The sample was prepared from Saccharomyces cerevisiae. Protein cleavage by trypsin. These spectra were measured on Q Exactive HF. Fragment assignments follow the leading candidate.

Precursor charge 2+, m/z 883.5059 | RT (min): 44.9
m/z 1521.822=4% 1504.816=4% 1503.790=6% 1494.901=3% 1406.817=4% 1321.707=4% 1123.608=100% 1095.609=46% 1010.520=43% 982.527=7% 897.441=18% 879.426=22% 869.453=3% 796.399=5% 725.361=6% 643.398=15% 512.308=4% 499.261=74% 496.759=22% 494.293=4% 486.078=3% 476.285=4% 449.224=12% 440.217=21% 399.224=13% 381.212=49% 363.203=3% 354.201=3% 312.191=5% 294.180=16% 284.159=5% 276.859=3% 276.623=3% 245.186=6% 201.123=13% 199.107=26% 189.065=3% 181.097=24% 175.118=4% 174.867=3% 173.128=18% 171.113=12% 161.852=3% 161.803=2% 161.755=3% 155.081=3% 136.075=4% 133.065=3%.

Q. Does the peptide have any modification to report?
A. None.

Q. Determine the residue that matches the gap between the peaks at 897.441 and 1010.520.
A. Gap 113.079: leucine or isoleucine (L/I), residue mass 113.084.

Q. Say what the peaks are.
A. internal-PT-CO (171.11), internal-LS-CO (173.13), internal-PT-H2O (181.10), internal-PT (199.11), internal-LS (201.12), y2 (245.19), internal-LPT-H2O (294.18), internal-LPT (312.19), internal-PTLS (399.22), b8-H2O²⁺ (440.22), b8²⁺ (449.22), b9-H2O²⁺ (496.76), b4 (499.26), internal-PTLSL (512.31), y6 (643.40), b6 (725.36), b7 (796.40), b8-H2O (879.43), b8 (897.44), a9 (982.53), b9 (1010.52), a10 (1095.61), b10 (1123.61), b12 (1321.71), b14 (1521.82)

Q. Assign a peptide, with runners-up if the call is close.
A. RINDPEATLLPTLSLL - high

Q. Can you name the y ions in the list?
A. y2 and y6.

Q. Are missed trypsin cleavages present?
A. The sequence shows 1: after R1.

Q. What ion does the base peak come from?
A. The peak at m/z 1123.608 is the ion b10, which here means the first 10 residues (RINDPEATLL), charge 1+.

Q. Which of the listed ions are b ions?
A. b4, b6, b7, b8, b9, b10, b12 and b14.